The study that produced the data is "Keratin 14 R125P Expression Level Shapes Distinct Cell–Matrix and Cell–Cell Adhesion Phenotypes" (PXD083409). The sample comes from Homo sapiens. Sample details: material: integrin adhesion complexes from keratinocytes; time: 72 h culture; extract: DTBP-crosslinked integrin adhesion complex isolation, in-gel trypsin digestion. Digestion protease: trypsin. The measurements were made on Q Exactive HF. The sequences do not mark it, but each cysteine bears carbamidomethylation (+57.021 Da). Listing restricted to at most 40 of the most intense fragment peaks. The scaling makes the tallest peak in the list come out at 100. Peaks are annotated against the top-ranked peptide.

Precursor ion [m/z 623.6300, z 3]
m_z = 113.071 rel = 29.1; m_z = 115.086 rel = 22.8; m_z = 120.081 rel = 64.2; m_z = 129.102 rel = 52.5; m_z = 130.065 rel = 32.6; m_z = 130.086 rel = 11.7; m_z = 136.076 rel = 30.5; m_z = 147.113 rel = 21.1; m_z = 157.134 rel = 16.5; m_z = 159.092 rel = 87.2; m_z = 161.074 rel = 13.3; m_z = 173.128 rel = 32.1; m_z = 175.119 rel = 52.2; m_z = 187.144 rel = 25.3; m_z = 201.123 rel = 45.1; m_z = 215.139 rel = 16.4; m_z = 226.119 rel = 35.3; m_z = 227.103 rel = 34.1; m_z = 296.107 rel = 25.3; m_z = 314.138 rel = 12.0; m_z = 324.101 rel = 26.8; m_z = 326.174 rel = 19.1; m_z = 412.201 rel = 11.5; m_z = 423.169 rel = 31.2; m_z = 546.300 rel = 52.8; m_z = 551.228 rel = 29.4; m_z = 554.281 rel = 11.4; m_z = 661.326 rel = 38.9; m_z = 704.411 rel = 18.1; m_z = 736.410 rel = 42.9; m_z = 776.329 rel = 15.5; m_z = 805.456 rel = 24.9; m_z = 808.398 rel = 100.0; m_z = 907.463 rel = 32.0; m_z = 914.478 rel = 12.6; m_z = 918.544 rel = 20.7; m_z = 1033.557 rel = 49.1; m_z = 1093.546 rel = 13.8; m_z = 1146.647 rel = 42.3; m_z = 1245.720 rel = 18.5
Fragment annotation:
808.398 → y7
159.092 → imm. W
120.081 → imm. F
546.300 → y5
175.119 → y1
661.326 → y6
226.119 → internal-QP
907.463 → y8
423.169 → b3
136.076 → imm. Y
551.228 → b4
324.101 → b2
296.107 → a2
1093.546 → y9
412.201 → internal-PQW
Potential peptides:
#1 CYVQPQWVFDSVNAR (prob. 99%)
Chemical formula: C84H121N23O24S | Monoisotopic mass: 1867.8676 Da | Precursor error: +0.3 ppm | Cleavages seen: 9 of 14 | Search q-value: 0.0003 | Source protein: Pescadillo homolog (PES1, O00541) | Position in protein: 391-405 | Species: Homo sapiens | Observed mass: 1867.868 Da | Order not shown by the fragments: C1-Y2, P5-Q6, S11-A14